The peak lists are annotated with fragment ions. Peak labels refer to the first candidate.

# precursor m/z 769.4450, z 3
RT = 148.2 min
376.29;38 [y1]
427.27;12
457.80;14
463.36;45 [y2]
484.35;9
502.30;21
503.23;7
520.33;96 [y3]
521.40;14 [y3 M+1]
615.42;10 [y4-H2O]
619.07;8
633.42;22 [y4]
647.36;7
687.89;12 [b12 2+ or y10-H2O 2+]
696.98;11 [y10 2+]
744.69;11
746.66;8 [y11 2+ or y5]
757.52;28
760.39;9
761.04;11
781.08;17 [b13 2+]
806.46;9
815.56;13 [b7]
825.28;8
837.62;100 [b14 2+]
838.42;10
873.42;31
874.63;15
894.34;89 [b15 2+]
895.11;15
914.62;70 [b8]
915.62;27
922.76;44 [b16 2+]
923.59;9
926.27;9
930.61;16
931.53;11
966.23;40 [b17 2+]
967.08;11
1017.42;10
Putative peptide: [TMT6plex]-SASGIVAVPFSEWLLGSK[TMT6plex]
Confidence: probable, 90%
Runners-up: none
Mods: a TMT 6/10/11-plex tag on the N-terminus and a TMT 6/10/11-plex tag on K18; Formula: C102[13C]8H174N22[15N]2O29; Error: +1.9 ppm; Share of listed intensity explained: 66%; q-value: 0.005; From protein: Nuclear receptor coactivator 4 (NCOA4, Q13772); Species: Homo sapiens; Stretches of unproven order: S1-A7, P9-W13

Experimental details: The biological source of the sample is Homo sapiens. The peptides result from digestion with trypsin. The peptide ions were fragmented by CID; the mass spectrometer was Orbitrap Fusion. Fragments were measured at unit resolution, so match them within 0.5 m/z.